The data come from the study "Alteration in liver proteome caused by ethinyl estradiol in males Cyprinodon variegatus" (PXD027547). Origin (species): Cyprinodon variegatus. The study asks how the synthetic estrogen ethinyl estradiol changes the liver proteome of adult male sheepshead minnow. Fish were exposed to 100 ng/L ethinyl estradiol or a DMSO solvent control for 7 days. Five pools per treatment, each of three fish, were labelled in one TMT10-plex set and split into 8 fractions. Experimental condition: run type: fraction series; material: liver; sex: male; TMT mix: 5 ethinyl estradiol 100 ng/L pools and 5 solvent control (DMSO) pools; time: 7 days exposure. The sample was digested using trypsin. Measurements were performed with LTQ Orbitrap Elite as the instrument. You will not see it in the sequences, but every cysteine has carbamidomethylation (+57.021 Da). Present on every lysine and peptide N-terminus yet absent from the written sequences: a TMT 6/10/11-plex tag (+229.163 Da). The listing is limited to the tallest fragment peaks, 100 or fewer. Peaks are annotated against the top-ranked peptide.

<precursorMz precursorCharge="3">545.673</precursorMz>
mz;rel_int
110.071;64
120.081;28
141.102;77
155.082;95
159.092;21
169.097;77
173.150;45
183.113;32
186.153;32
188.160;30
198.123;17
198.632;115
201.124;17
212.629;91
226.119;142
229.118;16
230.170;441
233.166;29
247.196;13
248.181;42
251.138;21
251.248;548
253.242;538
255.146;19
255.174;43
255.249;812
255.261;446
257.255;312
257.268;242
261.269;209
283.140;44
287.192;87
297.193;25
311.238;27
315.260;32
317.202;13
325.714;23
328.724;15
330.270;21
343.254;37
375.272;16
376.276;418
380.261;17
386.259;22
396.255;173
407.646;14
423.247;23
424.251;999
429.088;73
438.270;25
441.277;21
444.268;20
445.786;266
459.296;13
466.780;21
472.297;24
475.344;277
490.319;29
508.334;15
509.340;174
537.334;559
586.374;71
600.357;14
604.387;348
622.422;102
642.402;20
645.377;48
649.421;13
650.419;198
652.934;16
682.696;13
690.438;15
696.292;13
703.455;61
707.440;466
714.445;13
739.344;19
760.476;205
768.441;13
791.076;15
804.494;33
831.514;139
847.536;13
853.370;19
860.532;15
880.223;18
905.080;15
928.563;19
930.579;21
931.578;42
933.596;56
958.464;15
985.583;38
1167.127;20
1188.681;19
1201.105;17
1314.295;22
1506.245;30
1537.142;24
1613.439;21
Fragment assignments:
- 376.28: y(1)
- 475.34: y(2)
- 604.39: y(3)
- 703.46: y(4)
- 760.48: y(5)
- 831.51: y(6)
- 928.56: y(7)
- 985.58: y(8)
- 287.19: b(1)
- 424.25: b(2)
- 212.63: b(2)(2+)
- 537.33: b(3)
- 650.42: b(4)
- 325.71: b(4)(2+)
- 707.44: b(5)
- 804.49: b(6)
- 438.27: b(7)(2+)
- 466.78: b(8)(2+)
- 586.37: y(3)-H2O
- 396.26: a(2)
- 509.34: a(3)
- 622.42: a(4)
- 141.10: PA-CO internal
- 155.08: GP internal
- 169.10: PA internal
- 201.12: VE-CO internal
- 226.12: GPA internal
- 229.12: VE internal
- 283.14: GPAG internal
- 110.07: immonium H
- 230.17: intact tag
Proposed peptides: {"GHLLGPAGVEVK": "firm"}
Mods: only the fixed ones | Elemental formula: C69[13C]8H129N17[15N]2O19 | Calculated mass: 1633.9921 Da | Intensity explained: 53% | Neutral mass: 1633.997 Da | Stretches of unproven order: none